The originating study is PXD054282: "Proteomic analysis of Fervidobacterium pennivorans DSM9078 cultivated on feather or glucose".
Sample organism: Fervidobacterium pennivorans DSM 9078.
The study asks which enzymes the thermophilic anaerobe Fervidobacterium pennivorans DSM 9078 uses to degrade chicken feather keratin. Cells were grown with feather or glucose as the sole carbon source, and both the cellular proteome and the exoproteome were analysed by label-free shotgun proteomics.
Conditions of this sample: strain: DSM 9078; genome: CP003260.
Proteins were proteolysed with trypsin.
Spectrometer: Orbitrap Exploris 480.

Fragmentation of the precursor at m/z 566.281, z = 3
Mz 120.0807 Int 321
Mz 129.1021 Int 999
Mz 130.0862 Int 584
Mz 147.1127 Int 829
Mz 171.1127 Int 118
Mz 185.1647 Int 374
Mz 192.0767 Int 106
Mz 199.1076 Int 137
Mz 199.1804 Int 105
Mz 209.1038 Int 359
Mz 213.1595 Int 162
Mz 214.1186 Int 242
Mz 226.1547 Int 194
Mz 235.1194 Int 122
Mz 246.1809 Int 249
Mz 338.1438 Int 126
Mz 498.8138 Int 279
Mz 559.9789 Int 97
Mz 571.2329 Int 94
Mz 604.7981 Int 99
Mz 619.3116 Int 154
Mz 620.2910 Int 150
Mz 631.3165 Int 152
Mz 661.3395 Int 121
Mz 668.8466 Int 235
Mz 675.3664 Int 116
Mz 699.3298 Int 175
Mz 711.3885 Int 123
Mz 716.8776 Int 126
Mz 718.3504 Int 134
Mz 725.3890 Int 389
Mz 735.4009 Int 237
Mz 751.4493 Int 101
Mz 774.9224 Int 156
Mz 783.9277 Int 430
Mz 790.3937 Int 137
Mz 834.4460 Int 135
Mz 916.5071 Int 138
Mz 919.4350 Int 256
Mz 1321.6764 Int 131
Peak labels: no assignments
Ranking: no reliable match